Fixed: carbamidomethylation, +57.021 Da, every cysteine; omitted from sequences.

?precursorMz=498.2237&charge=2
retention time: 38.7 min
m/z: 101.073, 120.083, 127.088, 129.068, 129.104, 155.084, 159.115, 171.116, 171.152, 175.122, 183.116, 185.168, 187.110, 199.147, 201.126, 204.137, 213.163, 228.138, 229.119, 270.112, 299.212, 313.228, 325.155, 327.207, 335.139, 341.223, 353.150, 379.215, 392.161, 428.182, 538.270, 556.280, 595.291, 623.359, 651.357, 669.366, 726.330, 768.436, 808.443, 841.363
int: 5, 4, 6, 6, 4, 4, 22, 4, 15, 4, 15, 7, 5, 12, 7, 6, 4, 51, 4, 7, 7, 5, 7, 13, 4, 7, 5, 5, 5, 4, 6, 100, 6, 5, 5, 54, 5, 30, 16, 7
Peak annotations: 270.112 -> b3 | 841.363 -> y7 | 127.088 -> a2 | 595.291 -> y5 | 726.330 -> y6 | 379.215 -> y3 | 175.122 -> y1 | 120.083 -> imm F | 155.084 -> b2
Likeliest peptide: GPDMTDFGR (90%)
PTMs: none
Theoretical neutral mass: 994.4178 Da
Error: +15.1 ppm
Explained intensity: 10%
Stretches of unproven order: G1-P2, T5-D6, F7-G8

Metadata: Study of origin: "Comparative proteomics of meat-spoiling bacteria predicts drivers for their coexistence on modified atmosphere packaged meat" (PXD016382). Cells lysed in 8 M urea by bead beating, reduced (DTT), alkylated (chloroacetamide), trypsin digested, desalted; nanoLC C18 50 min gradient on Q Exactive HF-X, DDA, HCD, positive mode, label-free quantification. Conditions of this sample: material: bacterial cells; medium: meat simulation medium; time: exponential growth phase. The sample was digested using trypsin. Instrument: Q Exactive HF-X (fragmentation by HCD).